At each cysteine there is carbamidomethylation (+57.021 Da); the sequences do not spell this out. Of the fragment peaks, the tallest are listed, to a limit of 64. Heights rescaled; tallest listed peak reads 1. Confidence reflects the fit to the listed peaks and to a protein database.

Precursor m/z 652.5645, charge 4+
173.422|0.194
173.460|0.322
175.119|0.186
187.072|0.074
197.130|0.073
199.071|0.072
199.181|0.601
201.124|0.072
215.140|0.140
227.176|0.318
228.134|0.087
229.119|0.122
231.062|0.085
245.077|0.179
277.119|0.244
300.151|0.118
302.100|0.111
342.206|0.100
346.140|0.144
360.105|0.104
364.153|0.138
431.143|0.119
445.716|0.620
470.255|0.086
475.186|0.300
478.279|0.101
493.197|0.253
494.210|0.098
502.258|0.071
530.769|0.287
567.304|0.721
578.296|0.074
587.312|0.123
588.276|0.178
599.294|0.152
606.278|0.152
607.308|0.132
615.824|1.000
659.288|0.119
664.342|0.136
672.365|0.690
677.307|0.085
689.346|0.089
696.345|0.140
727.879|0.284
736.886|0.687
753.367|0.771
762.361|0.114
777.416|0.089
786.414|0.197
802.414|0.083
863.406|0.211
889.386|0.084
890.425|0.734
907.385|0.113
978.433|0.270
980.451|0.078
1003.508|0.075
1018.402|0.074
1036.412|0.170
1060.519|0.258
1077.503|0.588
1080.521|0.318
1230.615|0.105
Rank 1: ESFEIADDEVEIGLGIHGEPGTHR, firm
PTMs: none
Formula: C112H171N31O41
Calculated mass: 2606.2249 Da
Intensity explained: 68%
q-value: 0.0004
Protein: phosphoenolpyruvate--glycerone phosphotransferase (dhaK, D5RCT7)
Location: 202-225
Organism: Fusobacterium nucleatum
Precursor neutral mass: 2606.229 Da
Residues the ladder does not order: E1-F3, A6-E9, G21-H23
Explained peaks:
- 175.119: y1
- 187.072: int. AD
- 199.071: b2-H2O
- 201.124: int. EV-CO
- 228.134: int. GLG
- 229.119: int. EV
- 231.062: int. DD
- 245.077: int. DE
- 277.119: int. FE
- 302.100: int. ADD
- 342.206: int. VEI
- 346.140: b3-H2O
- 360.105: int. DDE
- 364.153: b3
- 431.143: int. ADDE
- 445.716: y8++
- 470.255: y4
- 475.186: b4-H2O
- 493.197: b4
- 502.258: y9++
- 530.769: y10++
- 567.304: y5
- 587.312: y11++
- 588.276: b5-H2O
- 606.278: b5
- 607.308: y12-NH3++
- 615.824: y12++
- 672.365: y13++
- 696.345: y6
- 727.879: y14-H2O++
- 736.886: y14++
- 753.367: y7
- 777.416: y15-H2O++
- 786.414: y15++
- 890.425: y8
- 1003.508: y9
- 1018.402: b9-H2O
- 1036.412: b9
- 1060.519: y10
Probable co-eluting peptide: IIVDTYGGYFR (2+), giving b2 227.176, y5 599.294, y6 762.361, y7 863.406, y8 978.433, y9 1077.503

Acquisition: Sample from Fusobacterium nucleatum subsp. nucleatum ATCC 23726. The sample: strain: ATCC 23726. Protease used: trypsin. Spectra were acquired by HCD fragmentation; the instrument was Orbitrap Fusion.